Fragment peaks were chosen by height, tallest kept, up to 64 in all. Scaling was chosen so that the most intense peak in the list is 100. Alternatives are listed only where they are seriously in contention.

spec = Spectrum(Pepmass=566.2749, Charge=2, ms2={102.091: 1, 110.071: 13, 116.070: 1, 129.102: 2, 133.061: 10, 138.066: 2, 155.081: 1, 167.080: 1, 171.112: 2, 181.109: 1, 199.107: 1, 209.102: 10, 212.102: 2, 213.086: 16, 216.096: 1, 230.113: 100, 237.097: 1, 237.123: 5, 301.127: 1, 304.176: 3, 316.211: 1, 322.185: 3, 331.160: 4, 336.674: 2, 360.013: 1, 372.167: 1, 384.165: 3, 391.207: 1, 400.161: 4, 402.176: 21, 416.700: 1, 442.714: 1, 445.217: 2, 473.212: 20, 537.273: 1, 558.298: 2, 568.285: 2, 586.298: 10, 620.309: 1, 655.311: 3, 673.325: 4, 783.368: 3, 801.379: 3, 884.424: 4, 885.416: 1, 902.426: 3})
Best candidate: TYHALSQTPN (99%)
Modified residues: none | Precursor mass error: -0.3 ppm | Intensity explained: 91% | Bonds covered: 7 of 9 | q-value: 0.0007 | Precursor neutral mass: 1130.535 Da | Order taken from the database: T1-H3
Fragment ions: 110.071 [imm(H)], 133.061 [y1+], 171.112 [int. TP-CO], 181.109 [int. HA-CO], 199.107 [int. TP], 209.102 [int. HA], 212.102 [y2-H2O+], 213.086 [y2-NH3+], 216.096 [int. SQ], 230.113 [y2+], 237.123 [a2+], 301.127 [int. YH], 322.185 [int. HAL], 331.160 [y3+], 372.167 [int. YHA], 384.165 [b3-H2O+], 402.176 [b3+], 442.714 [b8-H2O++], 445.217 [a4+], 473.212 [b4+], 558.298 [a5+], 568.285 [b5-H2O+], 586.298 [b5+], 655.311 [b6-H2O+], 673.325 [b6+], 783.368 [b7-H2O+], 801.379 [b7+], 884.424 [b8-H2O+], 885.416 [b8-NH3+], 902.426 [b8+]

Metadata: The proteins had been digested by trypsin. Instrument for these spectra: Q Exactive. Fragments with a clear isotope pattern were recalculated as singly charged ions.